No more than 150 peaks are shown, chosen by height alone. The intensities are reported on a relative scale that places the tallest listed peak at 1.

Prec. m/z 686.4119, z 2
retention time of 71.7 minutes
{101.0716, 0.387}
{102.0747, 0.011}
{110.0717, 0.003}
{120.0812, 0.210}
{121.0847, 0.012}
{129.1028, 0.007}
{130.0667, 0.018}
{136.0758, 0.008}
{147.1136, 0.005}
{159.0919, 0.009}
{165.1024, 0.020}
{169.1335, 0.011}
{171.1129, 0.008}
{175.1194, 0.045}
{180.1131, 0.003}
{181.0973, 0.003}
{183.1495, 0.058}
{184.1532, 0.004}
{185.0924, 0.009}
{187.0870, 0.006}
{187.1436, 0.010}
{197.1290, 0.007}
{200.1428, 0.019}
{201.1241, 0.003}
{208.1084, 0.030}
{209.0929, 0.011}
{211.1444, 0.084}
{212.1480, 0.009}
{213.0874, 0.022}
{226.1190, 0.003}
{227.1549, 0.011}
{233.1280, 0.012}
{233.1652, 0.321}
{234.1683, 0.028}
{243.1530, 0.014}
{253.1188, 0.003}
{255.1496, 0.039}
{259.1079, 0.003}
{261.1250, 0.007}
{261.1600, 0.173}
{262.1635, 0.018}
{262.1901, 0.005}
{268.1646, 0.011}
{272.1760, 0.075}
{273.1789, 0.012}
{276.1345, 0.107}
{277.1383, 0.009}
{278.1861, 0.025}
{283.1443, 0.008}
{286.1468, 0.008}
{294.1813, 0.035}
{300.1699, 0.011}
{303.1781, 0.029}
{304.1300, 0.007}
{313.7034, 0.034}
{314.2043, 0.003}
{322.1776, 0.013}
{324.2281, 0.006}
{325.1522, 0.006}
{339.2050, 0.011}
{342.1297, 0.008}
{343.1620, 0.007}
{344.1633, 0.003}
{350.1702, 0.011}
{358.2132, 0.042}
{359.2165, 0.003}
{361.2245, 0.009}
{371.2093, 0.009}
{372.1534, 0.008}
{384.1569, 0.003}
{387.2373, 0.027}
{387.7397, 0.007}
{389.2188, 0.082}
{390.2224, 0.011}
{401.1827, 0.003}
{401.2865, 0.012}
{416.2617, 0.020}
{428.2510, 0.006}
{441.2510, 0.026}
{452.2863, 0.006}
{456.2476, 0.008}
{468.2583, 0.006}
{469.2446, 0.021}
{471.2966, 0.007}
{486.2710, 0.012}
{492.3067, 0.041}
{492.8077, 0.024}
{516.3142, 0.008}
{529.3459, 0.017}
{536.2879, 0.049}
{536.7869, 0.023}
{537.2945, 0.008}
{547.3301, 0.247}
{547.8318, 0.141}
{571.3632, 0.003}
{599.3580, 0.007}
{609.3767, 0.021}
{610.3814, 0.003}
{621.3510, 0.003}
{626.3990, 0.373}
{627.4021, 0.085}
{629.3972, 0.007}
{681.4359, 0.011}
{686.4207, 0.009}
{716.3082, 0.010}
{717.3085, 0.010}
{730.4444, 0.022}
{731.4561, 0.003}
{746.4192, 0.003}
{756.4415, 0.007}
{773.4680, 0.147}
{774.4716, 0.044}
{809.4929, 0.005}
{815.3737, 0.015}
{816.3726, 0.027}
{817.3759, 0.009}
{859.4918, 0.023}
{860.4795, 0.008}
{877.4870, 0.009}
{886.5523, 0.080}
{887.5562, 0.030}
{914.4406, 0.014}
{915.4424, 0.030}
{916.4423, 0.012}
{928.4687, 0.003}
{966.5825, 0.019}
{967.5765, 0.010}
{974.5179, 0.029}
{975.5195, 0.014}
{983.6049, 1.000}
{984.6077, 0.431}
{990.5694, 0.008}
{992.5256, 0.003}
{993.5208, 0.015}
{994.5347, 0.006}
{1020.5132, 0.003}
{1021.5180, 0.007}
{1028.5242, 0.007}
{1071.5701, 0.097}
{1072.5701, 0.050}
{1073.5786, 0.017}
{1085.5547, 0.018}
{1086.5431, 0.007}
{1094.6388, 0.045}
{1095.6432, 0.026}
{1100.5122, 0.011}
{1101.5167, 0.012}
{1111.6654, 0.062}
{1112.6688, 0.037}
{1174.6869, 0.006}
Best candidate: LFQPLFPLIQR [0.99]
Mods: none; Molecular formula: C68H106N16O14; Error: +1.3 ppm; Matched intensity: 73%; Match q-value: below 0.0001; Protein: Poly(A) polymerase I (pcnB, A0A6L9JUY3); Position in protein: 328-338
Fragment matches: 175.1194 = y1; 303.1781 = y2; 416.2617 = y3; 529.3459 = y4; 626.3990 = y5; 313.7034 = y5++; 773.4680 = y6; 387.2373 = y6++; 886.5523 = y7; 983.6049 = y8; 492.3067 = y8++; 1111.6654 = y9; 261.1600 = b2; 389.2188 = b3; 486.2710 = b4; 599.3580 = b5; 746.4192 = b6; 609.3767 = y5-NH3; 756.4415 = y6-NH3; 966.5825 = y8-NH3; 1094.6388 = y9-NH3; 621.3510 = y10-NH3++; 371.2093 = b3-H2O; 468.2583 = b4-H2O; 469.2446 = b4-NH3; 233.1652 = a2; 361.2245 = a3; 571.3632 = a5; 686.4207 = precursor++; 183.1495 = PL-CO internal; 211.1444 = PL internal; 226.1190 = QP internal; 276.1345 = FQ internal; 324.2281 = PLI internal; 339.2050 = QPL internal; 358.2132 = PLF internal; 452.2863 = PLIQ internal; 471.2966 = LFPL internal; 681.4359 = PLFPLI internal; 101.0716 = imm(Q); 120.0812 = imm(F); 102.0747 = imm(Q) iso1; 121.0847 = imm(F) iso1; 184.1532 = PL-CO internal iso1; 212.1480 = PL internal iso1; 234.1683 = a2 iso1; 262.1635 = b2 iso1; 277.1383 = FQ internal iso1; 314.2043 = y5++ iso1; 359.2165 = PLF internal iso1; 387.7397 = y6++ iso1; 390.2224 = b3 iso1; 492.8077 = y8++ iso1; 610.3814 = y5-NH3 iso1; 627.4021 = y5 iso1; 774.4716 = y6 iso1; 887.5562 = y7 iso1; 967.5765 = y8-NH3 iso1; 984.6077 = y8 iso1; 1095.6432 = y9-NH3 iso1; 1112.6688 = y9 iso1

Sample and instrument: The sample is from Photorhabdus laumondii. Digestion: trypsin. MS instrument: Q Exactive.